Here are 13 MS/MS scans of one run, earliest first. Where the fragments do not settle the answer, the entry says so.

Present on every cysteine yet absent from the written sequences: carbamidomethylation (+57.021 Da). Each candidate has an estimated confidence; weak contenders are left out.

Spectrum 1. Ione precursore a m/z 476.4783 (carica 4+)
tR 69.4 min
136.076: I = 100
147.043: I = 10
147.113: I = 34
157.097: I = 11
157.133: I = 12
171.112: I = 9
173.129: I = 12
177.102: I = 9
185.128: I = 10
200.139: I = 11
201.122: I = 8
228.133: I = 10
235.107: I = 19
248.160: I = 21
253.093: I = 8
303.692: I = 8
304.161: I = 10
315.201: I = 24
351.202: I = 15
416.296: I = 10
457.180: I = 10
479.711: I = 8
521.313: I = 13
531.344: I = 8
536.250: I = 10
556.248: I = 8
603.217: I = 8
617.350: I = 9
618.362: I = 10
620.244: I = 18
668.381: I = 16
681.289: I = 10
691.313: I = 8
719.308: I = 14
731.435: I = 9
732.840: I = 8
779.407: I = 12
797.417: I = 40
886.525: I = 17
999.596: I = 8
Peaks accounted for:
136.08 → Imm-Y
147.11 → y(1)
248.16 → y(2)
457.18 → internal GFHD
479.71 → y(10) 2+
536.25 → y(11) 2+
620.24 → b(5)
691.31 → a(6)
719.31 → b(6)
Putative IDs:
* YGFHDVILAGGSEASITK and a calcium ion in place of two protons (+37.947 Da), position not fixed by the fragments: possible, 40%
* another sequence or form: possible, 60%

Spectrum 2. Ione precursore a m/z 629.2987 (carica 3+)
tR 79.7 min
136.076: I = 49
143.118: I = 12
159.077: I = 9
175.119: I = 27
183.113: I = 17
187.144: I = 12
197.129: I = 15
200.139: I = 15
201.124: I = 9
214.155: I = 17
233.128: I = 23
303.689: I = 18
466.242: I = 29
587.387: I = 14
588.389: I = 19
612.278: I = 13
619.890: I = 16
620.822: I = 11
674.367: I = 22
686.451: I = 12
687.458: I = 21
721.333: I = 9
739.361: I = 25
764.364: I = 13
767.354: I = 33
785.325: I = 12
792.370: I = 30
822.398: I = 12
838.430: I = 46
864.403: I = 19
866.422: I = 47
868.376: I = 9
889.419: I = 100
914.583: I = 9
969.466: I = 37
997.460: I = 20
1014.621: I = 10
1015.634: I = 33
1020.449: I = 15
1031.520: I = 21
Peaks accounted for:
136.08 → Imm-Y
159.08 → b(2)
175.12 → y(1)
183.11 → internal TV-H2O
201.12 → internal TV
466.24 → y(4)
612.28 → y(5)-NH3
739.36 → a(8)
767.35 → b(8)
792.37 → y(6)
838.43 → a(9)
864.40 → y(15) 2+
866.42 → b(9)
889.42 → y(7)
969.47 → a(10)
997.46 → b(10)
1020.45 → y(8)
Putative IDs:
* ASAETVSVVMPYYGYAR with a sodium ion in place of a proton (+21.982 Da); the site is not settled: possible, 40%
* another sequence or form: possible, 60%

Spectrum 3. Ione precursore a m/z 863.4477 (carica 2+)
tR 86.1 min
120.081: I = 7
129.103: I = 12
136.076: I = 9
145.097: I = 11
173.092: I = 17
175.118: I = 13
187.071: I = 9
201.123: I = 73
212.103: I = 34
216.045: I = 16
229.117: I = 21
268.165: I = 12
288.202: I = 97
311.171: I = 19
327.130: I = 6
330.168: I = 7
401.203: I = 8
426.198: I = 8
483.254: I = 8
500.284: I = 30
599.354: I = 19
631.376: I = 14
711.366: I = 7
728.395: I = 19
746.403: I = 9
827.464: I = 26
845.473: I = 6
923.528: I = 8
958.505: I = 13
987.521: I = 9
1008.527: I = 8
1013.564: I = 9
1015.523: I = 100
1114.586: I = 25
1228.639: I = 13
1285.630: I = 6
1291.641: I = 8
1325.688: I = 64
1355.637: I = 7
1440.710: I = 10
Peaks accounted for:
145.10 → a(2)
173.09 → b(2)
175.12 → y(1)
201.12 → internal ID-CO
212.10 → internal PN
229.12 → internal ID
268.17 → b(3)-H2O
288.20 → y(2)
311.17 → internal PNV
327.13 → internal DPN
330.17 → internal TID
401.20 → b(4)
426.20 → internal DPNV
483.25 → y(4)-NH3
500.28 → y(4)
599.35 → y(5)
711.37 → b(7)
728.40 → y(6)
827.46 → y(7)
958.51 → y(8)
1015.52 → y(9)
1114.59 → y(10)
1228.64 → y(11)
1325.69 → y(12)
1440.71 → y(13)
Putative IDs:
* ATIDPNVGMVEVPDIR: confident, 99%
Mass error: +2.4 ppm | Bond coverage: 13 of 15 | Termini: one end was not made by the enzyme

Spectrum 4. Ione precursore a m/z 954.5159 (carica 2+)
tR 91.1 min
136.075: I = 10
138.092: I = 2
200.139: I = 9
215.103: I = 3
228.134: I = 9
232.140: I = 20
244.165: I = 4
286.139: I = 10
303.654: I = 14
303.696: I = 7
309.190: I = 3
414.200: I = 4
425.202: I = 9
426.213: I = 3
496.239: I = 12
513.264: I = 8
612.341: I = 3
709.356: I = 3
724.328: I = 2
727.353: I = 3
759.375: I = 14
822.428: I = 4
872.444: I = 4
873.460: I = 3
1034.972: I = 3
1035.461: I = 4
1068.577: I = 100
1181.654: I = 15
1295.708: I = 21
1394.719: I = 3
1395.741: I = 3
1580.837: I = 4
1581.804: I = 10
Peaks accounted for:
200.14 → a(2)
215.10 → internal VD
228.13 → b(2)
232.14 → y(2)
286.14 → internal VDA
309.19 → b(3)-H2O
425.20 → b(4)-NH3
496.24 → b(5)-NH3
513.26 → b(5)
612.34 → b(6)
709.36 → b(7)-H2O
727.35 → b(7)
759.38 → y(9)
822.43 → b(8)-H2O
872.44 → y(10)
1068.58 → y(12)
1181.65 → y(13)
1395.74 → y(15)
1581.80 → y(17)
Putative IDs:
* QVVDAVN[Deamidated]IPVIGAGGVADGR: possible, 60%
* QVVDAVNIPVIGAGGVADGR selected as M+1: unlikely, 25%
* another sequence or form: unlikely, 15%

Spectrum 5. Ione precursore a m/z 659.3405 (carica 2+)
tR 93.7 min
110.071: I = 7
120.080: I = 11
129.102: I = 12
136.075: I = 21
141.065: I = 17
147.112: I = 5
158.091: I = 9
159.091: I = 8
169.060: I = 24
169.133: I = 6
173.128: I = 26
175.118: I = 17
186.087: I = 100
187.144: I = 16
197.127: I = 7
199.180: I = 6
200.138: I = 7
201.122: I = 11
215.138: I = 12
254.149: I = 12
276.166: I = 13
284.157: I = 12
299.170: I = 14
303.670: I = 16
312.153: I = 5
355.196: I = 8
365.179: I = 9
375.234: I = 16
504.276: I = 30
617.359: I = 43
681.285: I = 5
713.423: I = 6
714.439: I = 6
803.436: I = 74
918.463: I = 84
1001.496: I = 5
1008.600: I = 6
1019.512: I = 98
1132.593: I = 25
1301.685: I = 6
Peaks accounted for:
158.09 → a(2)
159.09 → Imm-W
169.06 → b(2)-NH3
173.13 → internal VT-CO
175.12 → y(1)
186.09 → b(2)
187.14 → internal LT-CO
197.13 → internal LT-H2O
201.12 → internal VT
215.14 → internal LT
276.17 → y(2)
299.17 → b(3)
375.23 → y(3)
504.28 → y(4)
617.36 → y(5)
803.44 → y(6)
918.46 → y(7)
1001.50 → y(8)-H2O
1019.51 → y(8)
1132.59 → y(9)
Putative IDs:
* ANLTDWLEVTR: confident, 99%
Mass error: -4.6 ppm | Bond coverage: 9 of 10 | Termini: one end was not made by the enzyme

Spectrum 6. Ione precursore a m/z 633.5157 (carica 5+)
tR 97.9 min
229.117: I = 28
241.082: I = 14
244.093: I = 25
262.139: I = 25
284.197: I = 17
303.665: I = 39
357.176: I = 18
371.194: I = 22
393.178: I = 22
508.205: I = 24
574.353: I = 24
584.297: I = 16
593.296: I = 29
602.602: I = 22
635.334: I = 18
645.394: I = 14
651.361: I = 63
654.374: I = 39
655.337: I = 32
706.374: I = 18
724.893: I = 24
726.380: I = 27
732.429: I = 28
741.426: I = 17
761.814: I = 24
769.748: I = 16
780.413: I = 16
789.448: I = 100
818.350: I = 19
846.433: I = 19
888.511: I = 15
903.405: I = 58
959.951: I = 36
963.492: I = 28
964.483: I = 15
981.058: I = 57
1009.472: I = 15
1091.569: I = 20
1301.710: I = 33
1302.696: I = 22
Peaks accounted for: none
Putative IDs: no confident match

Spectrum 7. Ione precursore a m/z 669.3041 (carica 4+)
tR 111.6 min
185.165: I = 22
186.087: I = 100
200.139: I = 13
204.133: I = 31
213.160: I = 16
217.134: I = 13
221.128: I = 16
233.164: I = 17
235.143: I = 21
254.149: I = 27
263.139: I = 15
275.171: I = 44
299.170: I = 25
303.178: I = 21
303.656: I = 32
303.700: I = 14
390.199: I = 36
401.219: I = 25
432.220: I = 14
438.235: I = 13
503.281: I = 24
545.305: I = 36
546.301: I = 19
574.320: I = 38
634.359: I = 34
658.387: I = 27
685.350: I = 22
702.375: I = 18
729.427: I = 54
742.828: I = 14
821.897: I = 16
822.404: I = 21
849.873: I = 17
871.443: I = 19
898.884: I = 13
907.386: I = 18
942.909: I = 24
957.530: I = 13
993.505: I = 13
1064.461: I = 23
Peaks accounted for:
186.09 → b(2)
204.13 → y(2)
275.17 → y(3)
299.17 → b(3)
390.20 → y(4)
503.28 → y(5)
574.32 → y(6)
685.35 → y(7)-NH3
702.38 → y(7)
742.83 → y(14) 2+
849.87 → y(16) 2+
898.88 → y(17)-NH3 2+
907.39 → y(17) 2+
942.91 → y(18) 2+
1064.46 → y(20) 2+
Putative IDs:
* ANLFTGWADVDLSEEGTQQAIDAGK with a calcium ion in place of two protons (+37.947 Da) (unlocalised): probable, 90%

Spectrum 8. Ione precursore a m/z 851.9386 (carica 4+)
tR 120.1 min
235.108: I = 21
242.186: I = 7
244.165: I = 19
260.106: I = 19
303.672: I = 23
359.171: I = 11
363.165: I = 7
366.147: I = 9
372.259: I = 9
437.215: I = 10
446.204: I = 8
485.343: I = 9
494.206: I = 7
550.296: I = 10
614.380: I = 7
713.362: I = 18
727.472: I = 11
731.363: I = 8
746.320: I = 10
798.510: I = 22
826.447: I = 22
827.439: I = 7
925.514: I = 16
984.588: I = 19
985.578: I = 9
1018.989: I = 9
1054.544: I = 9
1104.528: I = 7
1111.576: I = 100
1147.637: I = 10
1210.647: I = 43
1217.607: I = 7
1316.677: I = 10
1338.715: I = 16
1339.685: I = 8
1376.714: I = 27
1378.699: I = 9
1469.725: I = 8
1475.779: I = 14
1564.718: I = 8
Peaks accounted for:
244.17 → y(2)
372.26 → y(3)
485.34 → y(4)
614.38 → y(5)
727.47 → y(6)
798.51 → y(7)
984.59 → y(8)
1054.54 → b(28) 3+
1147.64 → y(9)
1217.61 → b(12)
1316.68 → b(13)
1376.71 → y(11)
1475.78 → y(12)
Putative IDs:
* GVAN[Deamidated]GFQVLSDKVSYSYLVNDYWALELKPK: likely, 65%
* GVANGFQ[Deamidated]VLSDKVSYSYLVNDYWALELKPK: unlikely, 5%
* another sequence or form: unlikely, 30%

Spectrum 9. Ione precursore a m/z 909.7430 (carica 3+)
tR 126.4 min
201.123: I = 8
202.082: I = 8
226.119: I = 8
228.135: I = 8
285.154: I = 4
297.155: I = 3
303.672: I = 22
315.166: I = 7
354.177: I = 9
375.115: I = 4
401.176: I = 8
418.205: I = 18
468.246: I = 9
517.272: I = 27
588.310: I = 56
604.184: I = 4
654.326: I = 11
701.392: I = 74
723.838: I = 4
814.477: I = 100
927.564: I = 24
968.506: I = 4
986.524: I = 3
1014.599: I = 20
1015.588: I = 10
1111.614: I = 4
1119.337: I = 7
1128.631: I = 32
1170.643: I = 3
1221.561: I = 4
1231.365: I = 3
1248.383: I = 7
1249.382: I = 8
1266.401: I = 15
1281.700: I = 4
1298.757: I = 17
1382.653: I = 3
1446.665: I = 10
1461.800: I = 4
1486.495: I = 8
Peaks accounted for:
201.12 → internal SI
202.08 → internal NS
228.14 → internal IN
285.15 → internal GIN
297.16 → internal INS-H2O
315.17 → internal INS
375.12 → b(4)
401.18 → y(3)-NH3
418.21 → y(3)
517.27 → y(4)
588.31 → y(5)
604.18 → b(6)
701.39 → y(6)
814.48 → y(7)
927.56 → y(8)
1014.60 → y(9)
1111.61 → y(10)-NH3
1119.34 → b(11)
1128.63 → y(10)
1248.38 → b(12)-H2O
1249.38 → b(12)-NH3
1266.40 → b(12)
1281.70 → y(12)-NH3
1298.76 → y(12)
1461.80 → y(13)
1486.50 → b(14)
Putative IDs:
* SGDDNN[Deamidated]GDNDNFYGINSILLAVNER: probable, 85%
* SGDDN[Deamidated]NGDNDNFYGINSILLAVNER: unlikely, 15%
Mass error: +0.6 ppm | Bond coverage: 14 of 24

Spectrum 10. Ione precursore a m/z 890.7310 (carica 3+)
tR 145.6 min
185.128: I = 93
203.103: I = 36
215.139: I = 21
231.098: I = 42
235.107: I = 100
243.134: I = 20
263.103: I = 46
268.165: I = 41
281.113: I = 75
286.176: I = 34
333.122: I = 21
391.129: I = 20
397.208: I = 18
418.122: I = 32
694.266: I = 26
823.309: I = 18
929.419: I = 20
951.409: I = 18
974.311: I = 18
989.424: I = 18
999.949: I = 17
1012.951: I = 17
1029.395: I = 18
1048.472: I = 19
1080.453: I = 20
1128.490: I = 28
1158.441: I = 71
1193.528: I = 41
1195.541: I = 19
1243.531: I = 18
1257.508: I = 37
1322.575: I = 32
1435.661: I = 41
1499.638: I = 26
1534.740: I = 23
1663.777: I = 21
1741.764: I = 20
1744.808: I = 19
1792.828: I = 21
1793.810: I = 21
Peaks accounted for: none
Putative IDs: not identified

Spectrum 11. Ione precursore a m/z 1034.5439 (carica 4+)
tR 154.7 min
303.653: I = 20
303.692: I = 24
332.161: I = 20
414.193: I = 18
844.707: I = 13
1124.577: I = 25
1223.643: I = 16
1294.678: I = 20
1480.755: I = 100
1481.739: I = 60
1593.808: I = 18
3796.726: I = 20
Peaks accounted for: none
Putative IDs: unassigned

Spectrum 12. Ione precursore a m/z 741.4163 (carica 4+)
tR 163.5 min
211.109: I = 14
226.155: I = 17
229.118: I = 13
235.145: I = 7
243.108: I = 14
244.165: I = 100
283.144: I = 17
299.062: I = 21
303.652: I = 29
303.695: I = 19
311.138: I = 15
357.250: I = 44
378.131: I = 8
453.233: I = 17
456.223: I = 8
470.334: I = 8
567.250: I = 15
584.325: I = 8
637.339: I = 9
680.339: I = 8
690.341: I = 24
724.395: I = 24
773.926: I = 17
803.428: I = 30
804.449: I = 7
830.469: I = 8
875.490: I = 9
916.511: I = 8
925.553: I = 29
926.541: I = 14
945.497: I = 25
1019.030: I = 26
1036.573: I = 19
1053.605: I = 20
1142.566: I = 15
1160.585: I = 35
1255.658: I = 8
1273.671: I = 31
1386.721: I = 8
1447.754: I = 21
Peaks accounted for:
211.11 → b(2)-H2O
226.16 → y(2)-H2O
229.12 → b(2)
243.11 → internal QN
244.17 → y(2)
283.14 → internal YF-CO
311.14 → internal YF
357.25 → y(3)
453.23 → b(4)-H2O
456.22 → internal NQNV
470.33 → y(4)
584.33 → b(5)
637.34 → b(11) 2+
925.55 → y(8)
1036.57 → y(9)-NH3
1053.61 → y(9)
1142.57 → b(10)-H2O
1160.59 → b(10)
1255.66 → b(11)-H2O
1273.67 → b(11)
Putative IDs:
* EVELLGKEFDLLVYFLQNQNVILPK selected as M+1: probable, 90%
Bond coverage: 9 of 24

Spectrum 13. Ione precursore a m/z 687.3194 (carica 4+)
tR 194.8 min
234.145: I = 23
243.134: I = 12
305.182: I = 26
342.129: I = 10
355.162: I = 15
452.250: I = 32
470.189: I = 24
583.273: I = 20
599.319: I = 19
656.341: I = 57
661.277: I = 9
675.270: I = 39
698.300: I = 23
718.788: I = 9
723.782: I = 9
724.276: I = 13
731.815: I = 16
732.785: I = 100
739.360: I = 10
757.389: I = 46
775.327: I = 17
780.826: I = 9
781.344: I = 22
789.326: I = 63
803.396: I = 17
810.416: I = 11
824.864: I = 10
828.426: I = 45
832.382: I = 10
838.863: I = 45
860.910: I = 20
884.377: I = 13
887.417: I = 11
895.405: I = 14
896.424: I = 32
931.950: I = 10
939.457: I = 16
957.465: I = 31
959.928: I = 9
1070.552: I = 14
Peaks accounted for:
234.15 → y(2)
243.13 → internal EI
305.18 → y(3)
342.13 → b(3)
355.16 → internal PEQ
452.25 → y(4)
470.19 → b(4)
583.27 → b(5)
599.32 → y(5)
656.34 → y(6)
698.30 → b(6)
757.39 → y(7)
810.42 → y(8)-H2O
828.43 → y(8)
860.91 → y(16) 2+
884.38 → b(7)
887.42 → y(17)-H2O 2+
896.42 → y(17) 2+
931.95 → y(18) 2+
939.46 → y(9)-H2O
957.47 → y(9)
1070.55 → y(10)
Putative IDs:
* DPEQIDWAADGVEIVLEATGFFASK and a calcium ion in place of two protons (+37.947 Da), position not fixed by the fragments: probable, 90%

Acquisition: This sample is of Streptococcus mutans serotype C origin. Enzyme used for proteolysis: trypsin. Acquisition instrument: Q Exactive HF.